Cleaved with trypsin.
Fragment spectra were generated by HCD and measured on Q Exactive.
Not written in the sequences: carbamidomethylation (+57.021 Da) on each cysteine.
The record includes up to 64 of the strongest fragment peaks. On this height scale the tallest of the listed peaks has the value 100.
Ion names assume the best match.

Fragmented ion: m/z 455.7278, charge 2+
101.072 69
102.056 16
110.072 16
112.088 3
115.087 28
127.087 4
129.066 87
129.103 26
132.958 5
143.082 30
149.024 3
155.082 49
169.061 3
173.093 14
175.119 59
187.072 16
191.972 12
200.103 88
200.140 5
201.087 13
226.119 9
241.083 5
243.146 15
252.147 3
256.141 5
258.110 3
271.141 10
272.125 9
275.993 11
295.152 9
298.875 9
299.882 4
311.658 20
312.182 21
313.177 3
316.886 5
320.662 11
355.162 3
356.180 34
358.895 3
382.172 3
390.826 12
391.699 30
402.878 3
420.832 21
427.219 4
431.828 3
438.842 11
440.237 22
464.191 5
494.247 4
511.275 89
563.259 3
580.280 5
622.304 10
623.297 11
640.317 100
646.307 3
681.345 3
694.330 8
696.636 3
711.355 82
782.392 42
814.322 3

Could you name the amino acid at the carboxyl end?
Arginine [R].

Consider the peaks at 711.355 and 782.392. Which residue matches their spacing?
The gap equals 71.037 and corresponds to alanine (A), which has a residue mass of 71.037.

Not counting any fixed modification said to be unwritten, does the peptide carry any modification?
No, none.

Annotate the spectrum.
175.119 [y1], 312.182 [y2], 440.237 [y3], 511.275 [y4], 256.141 [y4^2+], 640.317 [y5], 320.662 [y5^2+], 711.355 [y6], 356.180 [y6^2+], 782.392 [y7], 391.699 [y7^2+], 427.219 [y8^2+], 129.066 [b2], 200.103 [b3], 271.141 [b4], 295.152 [y2-17], 494.247 [y4-17], 622.304 [y5-18], 623.297 [y5-17], 311.658 [y5-18^2+], 694.330 [y6-17], 382.172 [b5-18], 101.072 [a2], 243.146 [a4], 115.087 [internal AA-28], 143.082 [internal AA], 173.093 [internal AE-28], 201.087 [internal AE], 272.125 [internal AAE], 102.056 [immonium E], 110.072 [immonium H], 112.088 [immonium R-17]

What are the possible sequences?
1) GAAAEAQHR [0.99]

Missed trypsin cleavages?
None were missed.

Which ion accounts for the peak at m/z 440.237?
m/z 440.237 is due to y3, that is, the last 3 residues (QHR), charge 1+.

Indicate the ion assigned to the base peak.
m/z 640.317 is labelled y5, which refers to the last 5 residues (EAQHR), charge 1+.